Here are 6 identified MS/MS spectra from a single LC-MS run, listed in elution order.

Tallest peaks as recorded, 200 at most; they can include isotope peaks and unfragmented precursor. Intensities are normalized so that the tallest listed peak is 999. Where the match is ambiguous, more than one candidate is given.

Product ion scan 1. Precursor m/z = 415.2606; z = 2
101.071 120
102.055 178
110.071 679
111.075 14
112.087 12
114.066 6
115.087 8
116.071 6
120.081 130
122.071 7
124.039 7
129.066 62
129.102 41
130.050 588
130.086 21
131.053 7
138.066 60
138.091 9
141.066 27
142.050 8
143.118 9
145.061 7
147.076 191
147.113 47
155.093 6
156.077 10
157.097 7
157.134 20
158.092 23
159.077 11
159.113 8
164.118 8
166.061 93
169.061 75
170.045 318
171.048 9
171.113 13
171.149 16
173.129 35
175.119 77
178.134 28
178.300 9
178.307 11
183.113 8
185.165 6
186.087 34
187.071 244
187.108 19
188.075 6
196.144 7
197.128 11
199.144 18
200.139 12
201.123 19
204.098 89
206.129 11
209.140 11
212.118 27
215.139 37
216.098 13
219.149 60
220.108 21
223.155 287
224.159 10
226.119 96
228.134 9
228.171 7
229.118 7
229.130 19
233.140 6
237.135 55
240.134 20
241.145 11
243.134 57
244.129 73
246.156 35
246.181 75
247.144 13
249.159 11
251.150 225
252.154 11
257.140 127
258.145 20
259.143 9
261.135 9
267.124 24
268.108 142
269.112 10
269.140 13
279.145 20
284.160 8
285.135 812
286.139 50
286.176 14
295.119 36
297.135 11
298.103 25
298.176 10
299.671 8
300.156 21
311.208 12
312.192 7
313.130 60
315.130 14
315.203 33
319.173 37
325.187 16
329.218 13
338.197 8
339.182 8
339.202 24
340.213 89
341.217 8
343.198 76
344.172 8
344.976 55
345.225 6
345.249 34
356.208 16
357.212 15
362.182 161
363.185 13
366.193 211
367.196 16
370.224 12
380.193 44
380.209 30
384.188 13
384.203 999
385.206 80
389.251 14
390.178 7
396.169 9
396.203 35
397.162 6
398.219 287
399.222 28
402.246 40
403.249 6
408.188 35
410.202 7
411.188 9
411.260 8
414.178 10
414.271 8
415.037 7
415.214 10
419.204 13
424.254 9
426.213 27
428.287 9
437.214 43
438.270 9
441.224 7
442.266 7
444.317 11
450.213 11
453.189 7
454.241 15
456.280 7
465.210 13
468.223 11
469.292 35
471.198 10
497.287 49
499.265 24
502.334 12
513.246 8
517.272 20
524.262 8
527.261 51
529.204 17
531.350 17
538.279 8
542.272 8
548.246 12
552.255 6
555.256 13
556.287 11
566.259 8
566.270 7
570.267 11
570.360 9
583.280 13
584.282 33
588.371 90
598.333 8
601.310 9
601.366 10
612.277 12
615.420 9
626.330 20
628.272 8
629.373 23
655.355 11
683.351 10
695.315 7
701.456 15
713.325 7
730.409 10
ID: GALGSVVVK 0.90
Identified fragments: 147.113 is y1 +K, 246.181 is y2 +V, 345.249 is y3 +V, 444.317 is y4 +V, 531.350 is y5 +S, 588.371 is y6 +G, 701.456 is y7 +L, 129.066 is b2 +GA, 129.102 is y1-H2O, 130.086 is y1-NH3, 228.171 is y2-H2O, 570.360 is y6-H2O, 286.176 is y6-NH3++, 101.071 is a2

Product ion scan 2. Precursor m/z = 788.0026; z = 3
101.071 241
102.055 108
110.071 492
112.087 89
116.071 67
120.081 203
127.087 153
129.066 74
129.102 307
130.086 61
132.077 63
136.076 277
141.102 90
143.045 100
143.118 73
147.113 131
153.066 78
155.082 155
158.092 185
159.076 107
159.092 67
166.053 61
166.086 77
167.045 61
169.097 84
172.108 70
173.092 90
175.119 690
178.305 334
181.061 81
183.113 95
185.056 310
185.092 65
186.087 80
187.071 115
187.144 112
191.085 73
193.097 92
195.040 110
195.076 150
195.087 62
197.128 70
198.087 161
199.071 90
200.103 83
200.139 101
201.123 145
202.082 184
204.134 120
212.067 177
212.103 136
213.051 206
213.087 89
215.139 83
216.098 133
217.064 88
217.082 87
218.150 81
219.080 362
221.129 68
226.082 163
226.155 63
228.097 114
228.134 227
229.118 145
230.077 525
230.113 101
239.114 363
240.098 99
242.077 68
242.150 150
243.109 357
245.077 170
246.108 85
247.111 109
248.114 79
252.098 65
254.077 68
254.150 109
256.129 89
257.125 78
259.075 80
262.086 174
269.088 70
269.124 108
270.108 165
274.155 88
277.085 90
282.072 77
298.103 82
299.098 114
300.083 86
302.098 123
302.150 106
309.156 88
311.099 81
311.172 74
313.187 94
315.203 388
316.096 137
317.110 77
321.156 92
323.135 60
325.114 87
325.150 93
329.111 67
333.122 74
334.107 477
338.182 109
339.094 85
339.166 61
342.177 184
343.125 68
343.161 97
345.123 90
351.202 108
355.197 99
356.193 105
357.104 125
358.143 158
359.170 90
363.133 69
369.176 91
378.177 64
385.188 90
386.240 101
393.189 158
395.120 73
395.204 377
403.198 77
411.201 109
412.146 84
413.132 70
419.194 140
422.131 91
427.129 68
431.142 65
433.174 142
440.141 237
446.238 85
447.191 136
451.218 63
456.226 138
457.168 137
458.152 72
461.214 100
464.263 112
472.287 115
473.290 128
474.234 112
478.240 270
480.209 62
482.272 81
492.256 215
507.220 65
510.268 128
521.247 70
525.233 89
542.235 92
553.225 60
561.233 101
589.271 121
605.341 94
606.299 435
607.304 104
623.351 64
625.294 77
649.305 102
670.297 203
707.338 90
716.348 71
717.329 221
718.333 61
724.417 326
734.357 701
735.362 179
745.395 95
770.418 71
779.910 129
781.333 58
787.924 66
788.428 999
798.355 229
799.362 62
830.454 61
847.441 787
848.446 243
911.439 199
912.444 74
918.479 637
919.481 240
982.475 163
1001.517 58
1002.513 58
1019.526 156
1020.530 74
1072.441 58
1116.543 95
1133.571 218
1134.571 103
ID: DNSGTIDEGEM[+15.9949]NTALQQM[+15.9949]GYR 0.90
Identified fragments: 175.119 is y1 +R, 338.182 is y2 +Y, 395.204 is y3 +G, 542.235 is y4 +M[+15.9949], 670.297 is y5 +Q, 798.355 is y6 +Q, 911.439 is y7 +L, 456.226 is y7++, 982.475 is y8 +A, 230.077 is b2 +DN, 317.110 is b3 +S, 158.092 is y1-NH3, 321.156 is y2-NH3, 378.177 is y3-NH3, 478.240 is y4-CH4SO, 606.299 is y5-CH4SO, 734.357 is y6-CH4SO, 781.333 is y6-NH3, 847.441 is y7-CH4SO, 918.479 is y8-CH4SO, 1019.526 is y9-CH4SO, 1133.571 is y10-CH4SO, 212.067 is b2-H2O, 213.051 is b2-NH3, 299.098 is b3-H2O, 300.083 is b3-NH3, 357.104 is b4-NH3, 457.168 is b5-H2O, 458.152 is b5-NH3, 202.082 is a2, 228.097 is internal SGT-H2O, 246.108 is internal SGT, 302.098 is internal DEG, 313.187 is internal ALQ, 316.096 is internal GEM[+15.9949]-H2O, 333.122 is internal QM[+15.9949]G, 334.107 is internal GEM[+15.9949], 345.123 is internal M[+15.9949]NT-H2O, 363.133 is internal M[+15.9949]NT, 431.142 is internal DEGE, 101.071 is immonium Q, 102.055 is immonium E, 112.087 is immonium R-NH3, 136.076 is immonium Y, 607.304 is y5-CH4SO iso1, 735.362 is y6-CH4SO iso1, 799.362 is y6 iso1, 848.446 is y7-CH4SO iso1, 912.444 is y7 iso1, 919.481 is y8-CH4SO iso1, 1020.530 is y9-CH4SO iso1, 1134.571 is y10-CH4SO iso1

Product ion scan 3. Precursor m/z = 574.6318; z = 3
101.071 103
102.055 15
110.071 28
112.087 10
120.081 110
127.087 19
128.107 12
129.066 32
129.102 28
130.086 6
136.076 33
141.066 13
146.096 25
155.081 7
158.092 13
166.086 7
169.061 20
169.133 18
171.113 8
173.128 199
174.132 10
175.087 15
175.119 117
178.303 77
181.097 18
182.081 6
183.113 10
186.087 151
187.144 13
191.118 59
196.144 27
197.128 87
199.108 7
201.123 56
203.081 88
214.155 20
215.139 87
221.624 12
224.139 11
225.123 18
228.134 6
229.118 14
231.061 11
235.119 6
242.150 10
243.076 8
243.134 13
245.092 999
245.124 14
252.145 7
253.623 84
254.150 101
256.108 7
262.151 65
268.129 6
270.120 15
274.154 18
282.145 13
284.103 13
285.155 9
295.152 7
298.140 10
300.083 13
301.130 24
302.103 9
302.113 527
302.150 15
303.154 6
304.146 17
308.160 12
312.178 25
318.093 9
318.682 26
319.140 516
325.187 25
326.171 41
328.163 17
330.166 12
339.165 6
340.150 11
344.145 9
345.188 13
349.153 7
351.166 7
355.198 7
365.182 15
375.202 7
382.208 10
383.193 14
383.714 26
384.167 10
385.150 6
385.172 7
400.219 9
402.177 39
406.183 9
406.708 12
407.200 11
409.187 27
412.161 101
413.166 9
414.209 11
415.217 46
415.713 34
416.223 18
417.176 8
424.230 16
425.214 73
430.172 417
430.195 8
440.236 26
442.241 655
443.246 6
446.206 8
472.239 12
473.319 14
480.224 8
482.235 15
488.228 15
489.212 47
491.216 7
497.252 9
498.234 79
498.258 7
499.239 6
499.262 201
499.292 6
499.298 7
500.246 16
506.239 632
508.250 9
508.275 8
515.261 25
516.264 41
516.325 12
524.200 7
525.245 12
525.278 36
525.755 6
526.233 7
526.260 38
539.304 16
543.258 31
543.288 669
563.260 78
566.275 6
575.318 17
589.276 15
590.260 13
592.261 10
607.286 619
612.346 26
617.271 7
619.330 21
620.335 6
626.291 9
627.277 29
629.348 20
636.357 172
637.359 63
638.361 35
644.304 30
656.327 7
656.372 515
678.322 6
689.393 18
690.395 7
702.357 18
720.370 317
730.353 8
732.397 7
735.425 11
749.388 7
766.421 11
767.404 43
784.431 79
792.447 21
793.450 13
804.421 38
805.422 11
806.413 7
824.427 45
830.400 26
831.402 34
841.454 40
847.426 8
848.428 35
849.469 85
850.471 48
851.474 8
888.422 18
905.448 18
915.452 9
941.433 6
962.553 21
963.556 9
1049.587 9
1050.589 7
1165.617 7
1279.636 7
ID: TVELDDSLGGVPVQHR 0.90
Identified fragments: 175.119 is y1 +R, 312.178 is y2 +H, 440.236 is y3 +Q, 539.304 is y4 +V, 636.357 is y5 +P, 318.682 is y5++, 735.425 is y6 +V, 792.447 is y7 +G, 849.469 is y8 +G, 962.553 is y9 +L, 1049.587 is y10 +S, 1279.636 is y12 +DD, 201.123 is b2 +TV, 330.166 is b3 +E, 158.092 is y1-NH3, 295.152 is y2-NH3, 619.330 is y5-NH3, 183.113 is b2-H2O, 173.128 is a2, 101.071 is immonium Q, 102.055 is immonium E, 110.071 is immonium H, 112.087 is immonium R-NH3, 174.132 is a2 iso1, 620.335 is y5-NH3 iso1, 637.359 is y5 iso1, 638.361 is y5 iso2, 793.450 is y7 iso1, 850.471 is y8 iso1, 851.474 is y8 iso2, 963.556 is y9 iso1, 1050.589 is y10 iso1

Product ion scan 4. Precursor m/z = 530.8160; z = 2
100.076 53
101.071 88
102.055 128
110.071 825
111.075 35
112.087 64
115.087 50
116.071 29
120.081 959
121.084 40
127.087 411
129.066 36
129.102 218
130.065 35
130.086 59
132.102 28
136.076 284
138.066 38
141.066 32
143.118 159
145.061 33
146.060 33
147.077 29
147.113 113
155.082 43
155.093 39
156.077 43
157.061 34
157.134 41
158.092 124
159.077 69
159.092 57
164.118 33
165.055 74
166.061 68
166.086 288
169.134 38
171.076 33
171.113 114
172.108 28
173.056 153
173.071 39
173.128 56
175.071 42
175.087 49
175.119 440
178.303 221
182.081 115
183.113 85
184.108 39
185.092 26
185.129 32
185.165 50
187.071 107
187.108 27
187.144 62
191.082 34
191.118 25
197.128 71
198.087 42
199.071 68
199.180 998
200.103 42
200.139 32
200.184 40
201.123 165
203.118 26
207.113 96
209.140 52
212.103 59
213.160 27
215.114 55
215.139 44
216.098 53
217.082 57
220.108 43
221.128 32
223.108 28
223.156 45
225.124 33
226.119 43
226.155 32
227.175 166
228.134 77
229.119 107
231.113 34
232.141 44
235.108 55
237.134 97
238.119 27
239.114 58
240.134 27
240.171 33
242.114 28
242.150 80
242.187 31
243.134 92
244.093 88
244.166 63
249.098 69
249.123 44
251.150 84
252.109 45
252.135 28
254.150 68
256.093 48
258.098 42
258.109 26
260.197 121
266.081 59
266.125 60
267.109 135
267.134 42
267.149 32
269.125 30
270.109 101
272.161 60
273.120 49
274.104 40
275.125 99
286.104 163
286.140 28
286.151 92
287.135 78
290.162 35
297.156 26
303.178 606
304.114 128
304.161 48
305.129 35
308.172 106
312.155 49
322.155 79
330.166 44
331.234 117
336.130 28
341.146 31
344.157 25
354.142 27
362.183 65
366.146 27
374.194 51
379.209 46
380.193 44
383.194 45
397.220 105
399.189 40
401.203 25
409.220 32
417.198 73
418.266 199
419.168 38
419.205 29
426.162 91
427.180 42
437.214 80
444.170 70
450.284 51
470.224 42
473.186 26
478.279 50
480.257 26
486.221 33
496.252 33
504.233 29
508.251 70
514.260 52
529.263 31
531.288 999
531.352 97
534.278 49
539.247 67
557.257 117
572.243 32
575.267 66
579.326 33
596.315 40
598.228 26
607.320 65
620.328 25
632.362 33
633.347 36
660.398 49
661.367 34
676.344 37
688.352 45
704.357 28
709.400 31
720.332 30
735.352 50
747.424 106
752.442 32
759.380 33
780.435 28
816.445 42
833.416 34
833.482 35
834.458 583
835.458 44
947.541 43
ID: LISSELSALK 0.99
Identified fragments: 147.113 is y1 +K, 260.197 is y2 +L, 331.234 is y3 +A, 418.266 is y4 +S, 660.398 is y6 +EL, 747.424 is y7 +S, 834.458 is y8 +S, 947.541 is y9 +I, 227.175 is b2 +LI, 129.102 is y1-H2O, 130.086 is y1-NH3, 242.187 is y2-H2O, 816.445 is y8-H2O, 409.220 is y8-NH3++, 199.180 is a2, 102.055 is immonium E, 200.184 is a2 iso1, 835.458 is y8 iso1

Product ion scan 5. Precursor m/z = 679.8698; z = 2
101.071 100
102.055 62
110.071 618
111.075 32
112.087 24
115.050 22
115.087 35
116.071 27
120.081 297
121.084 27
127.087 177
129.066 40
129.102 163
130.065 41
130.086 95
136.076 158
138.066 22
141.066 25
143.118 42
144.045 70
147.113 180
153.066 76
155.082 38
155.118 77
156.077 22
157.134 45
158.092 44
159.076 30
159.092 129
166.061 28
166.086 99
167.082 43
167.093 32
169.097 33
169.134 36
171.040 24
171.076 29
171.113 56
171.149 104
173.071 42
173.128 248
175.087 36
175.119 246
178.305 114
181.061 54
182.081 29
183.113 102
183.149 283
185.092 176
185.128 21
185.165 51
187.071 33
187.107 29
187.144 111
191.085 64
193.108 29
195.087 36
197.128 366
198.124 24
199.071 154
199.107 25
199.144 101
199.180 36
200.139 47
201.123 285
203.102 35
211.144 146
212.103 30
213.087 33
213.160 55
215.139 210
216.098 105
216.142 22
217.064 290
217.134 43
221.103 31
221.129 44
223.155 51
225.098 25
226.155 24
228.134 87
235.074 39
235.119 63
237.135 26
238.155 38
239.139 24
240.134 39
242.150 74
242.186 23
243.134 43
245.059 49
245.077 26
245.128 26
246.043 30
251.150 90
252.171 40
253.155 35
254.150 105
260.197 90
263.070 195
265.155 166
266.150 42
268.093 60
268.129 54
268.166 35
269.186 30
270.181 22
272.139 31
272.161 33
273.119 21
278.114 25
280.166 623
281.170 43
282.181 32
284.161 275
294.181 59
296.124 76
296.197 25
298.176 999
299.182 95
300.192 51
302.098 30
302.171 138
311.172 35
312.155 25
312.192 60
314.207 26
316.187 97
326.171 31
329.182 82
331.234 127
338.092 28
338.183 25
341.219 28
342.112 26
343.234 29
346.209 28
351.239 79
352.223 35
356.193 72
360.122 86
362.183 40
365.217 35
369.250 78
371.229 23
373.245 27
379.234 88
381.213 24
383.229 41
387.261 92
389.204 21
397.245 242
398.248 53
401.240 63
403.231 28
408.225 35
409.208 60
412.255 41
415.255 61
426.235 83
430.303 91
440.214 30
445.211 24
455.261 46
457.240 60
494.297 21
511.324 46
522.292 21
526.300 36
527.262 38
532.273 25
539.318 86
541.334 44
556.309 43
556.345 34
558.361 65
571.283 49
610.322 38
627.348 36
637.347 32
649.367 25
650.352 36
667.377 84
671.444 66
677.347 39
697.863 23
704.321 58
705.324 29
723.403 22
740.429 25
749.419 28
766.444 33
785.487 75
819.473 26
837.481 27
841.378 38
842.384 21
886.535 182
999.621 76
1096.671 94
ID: M[+15.9949]DPLTNLQVAIK 0.90
Identified fragments: 147.113 is y1 +K, 260.197 is y2 +I, 331.234 is y3 +A, 430.303 is y4 +V, 558.361 is y5 +Q, 671.444 is y6 +L, 785.487 is y7 +N, 886.535 is y8 +T, 999.621 is y9 +L, 1096.671 is y10 +P, 263.070 is b2 +M[+15.9949]D, 360.122 is b3 +P, 129.102 is y1-H2O, 130.086 is y1-NH3, 242.186 is y2-H2O, 314.207 is y3-NH3, 541.334 is y5-NH3, 199.071 is b2-CH4SO, 245.059 is b2-H2O, 296.124 is b3-CH4SO, 342.112 is b3-H2O, 409.208 is b4-CH4SO, 235.074 is a2, 101.071 is immonium Q

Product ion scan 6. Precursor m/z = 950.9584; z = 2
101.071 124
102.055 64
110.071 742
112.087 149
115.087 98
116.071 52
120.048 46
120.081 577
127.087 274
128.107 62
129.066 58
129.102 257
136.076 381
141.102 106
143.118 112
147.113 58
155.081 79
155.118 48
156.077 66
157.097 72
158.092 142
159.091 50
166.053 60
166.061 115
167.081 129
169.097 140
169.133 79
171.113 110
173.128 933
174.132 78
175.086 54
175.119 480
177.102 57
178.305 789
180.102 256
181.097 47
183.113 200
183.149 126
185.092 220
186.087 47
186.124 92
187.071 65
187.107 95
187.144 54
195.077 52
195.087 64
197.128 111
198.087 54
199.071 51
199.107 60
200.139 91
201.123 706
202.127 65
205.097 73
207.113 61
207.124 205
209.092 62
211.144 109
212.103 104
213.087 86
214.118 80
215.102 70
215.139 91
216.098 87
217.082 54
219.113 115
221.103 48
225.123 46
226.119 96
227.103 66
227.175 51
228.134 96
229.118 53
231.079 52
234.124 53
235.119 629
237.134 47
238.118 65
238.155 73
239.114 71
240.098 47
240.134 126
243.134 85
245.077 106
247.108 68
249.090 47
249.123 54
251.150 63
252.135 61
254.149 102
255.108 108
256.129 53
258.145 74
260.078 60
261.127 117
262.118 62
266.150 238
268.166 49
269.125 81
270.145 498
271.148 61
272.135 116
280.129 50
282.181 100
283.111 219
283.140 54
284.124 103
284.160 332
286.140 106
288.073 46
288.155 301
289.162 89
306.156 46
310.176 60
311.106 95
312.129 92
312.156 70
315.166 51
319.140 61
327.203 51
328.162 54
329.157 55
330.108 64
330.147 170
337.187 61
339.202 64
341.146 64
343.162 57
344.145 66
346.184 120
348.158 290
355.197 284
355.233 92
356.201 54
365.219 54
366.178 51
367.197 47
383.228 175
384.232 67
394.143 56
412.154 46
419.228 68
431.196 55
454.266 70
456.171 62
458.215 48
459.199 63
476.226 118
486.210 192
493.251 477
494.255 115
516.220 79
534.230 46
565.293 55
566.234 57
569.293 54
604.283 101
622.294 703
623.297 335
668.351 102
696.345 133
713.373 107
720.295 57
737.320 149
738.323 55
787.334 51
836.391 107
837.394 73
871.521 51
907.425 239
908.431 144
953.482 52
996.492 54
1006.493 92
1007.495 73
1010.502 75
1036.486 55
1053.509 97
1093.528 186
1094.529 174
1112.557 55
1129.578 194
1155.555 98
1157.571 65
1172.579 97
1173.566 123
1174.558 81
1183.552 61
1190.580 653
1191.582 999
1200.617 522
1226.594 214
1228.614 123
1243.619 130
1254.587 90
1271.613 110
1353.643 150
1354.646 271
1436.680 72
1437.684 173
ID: TVSLM[+15.9949]YPSVAVDEFGNR 0.99
Identified fragments: 175.119 is y1 +R, 346.184 is y3 +GN, 493.251 is y4 +F, 622.294 is y5 +E, 737.320 is y6 +D, 836.391 is y7 +V, 907.425 is y8 +A, 1006.493 is y9 +V, 1093.528 is y10 +S, 1190.580 is y11 +P, 1353.643 is y12 +Y, 201.123 is b2 +TV, 288.155 is b3 +S, 158.092 is y1-NH3, 272.135 is y2-NH3, 329.157 is y3-NH3, 476.226 is y4-NH3, 604.283 is y5-H2O, 720.295 is y6-NH3, 1172.579 is y11-H2O, 1436.680 is y13-CH4SO, 183.113 is b2-H2O, 270.145 is b3-H2O, 383.228 is b4-H2O, 173.128 is a2, 240.134 is internal SVA-H2O, 258.145 is internal SVA, 266.150 is internal PSV-H2O, 284.160 is internal PSV, 286.140 is internal AVD, 319.140 is internal FGN, 330.147 is internal SLM[+15.9949]-H2O, 344.145 is internal VDE, 348.158 is internal SLM[+15.9949], 355.197 is internal PSVA, 454.266 is internal PSVAV, 569.293 is internal PSVAVD, 102.055 is immonium E, 112.087 is immonium R-NH3, 120.081 is immonium F, 136.076 is immonium Y, 174.132 is a2 iso1, 202.127 is b2 iso1, 271.148 is b3-H2O iso1, 289.162 is b3 iso1, 356.201 is internal PSVA iso1, 384.232 is b4-H2O iso1, 494.255 is y4 iso1, 623.297 is y5 iso1, 738.323 is y6 iso1, 837.394 is y7 iso1, 908.431 is y8 iso1, 1007.495 is y9 iso1, 1094.529 is y10 iso1

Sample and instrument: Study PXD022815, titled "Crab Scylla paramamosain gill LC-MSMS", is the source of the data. Sample species: Scylla paramamosain. Label-free proteomics of mud crab gills to study responses to low (5 ppt) and high (33 ppt) salinity compared with 25 ppt control, after 6 hours and 10 days of exposure. Three individuals per group were sampled. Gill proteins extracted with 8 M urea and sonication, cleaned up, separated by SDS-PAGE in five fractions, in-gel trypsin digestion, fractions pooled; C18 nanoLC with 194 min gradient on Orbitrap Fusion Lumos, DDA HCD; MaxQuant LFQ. Enzyme used for proteolysis: trypsin. The spectra come from Orbitrap Fusion Lumos, and fragmentation was by HCD.